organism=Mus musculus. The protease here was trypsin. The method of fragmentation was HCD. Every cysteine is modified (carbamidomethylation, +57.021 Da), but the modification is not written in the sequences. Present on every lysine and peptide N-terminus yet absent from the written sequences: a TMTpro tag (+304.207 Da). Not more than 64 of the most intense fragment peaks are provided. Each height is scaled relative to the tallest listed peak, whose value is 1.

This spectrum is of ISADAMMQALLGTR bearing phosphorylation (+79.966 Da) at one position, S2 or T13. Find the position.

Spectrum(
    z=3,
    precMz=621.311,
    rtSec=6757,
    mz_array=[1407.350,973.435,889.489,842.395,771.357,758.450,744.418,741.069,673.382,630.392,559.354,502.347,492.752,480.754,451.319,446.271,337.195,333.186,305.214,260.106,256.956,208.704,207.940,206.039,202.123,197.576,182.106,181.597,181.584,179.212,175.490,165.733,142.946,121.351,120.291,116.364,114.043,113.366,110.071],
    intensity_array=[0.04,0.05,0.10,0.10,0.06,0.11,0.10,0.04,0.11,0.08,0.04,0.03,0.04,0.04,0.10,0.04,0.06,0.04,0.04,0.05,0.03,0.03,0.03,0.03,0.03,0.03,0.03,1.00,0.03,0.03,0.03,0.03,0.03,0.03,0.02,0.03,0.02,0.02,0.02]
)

S2 accounts for y7 at 758.450, b5 at 842.395 and y8 at 889.489, which T13 cannot do. The modification resides on S2; written in full, IS(ph)ADAMMQALLGTR.

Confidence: 0.99
Labelled peaks: 305.21 is whole tag; 333.19 is y3; 446.27 is y4; 559.35 is y5; 630.39 is y6; 673.38 is b4-H3PO4; 744.42 is b5-H3PO4; 758.45 is y7; 771.36 is b4; 842.40 is b5; 889.49 is y8; 973.44 is b6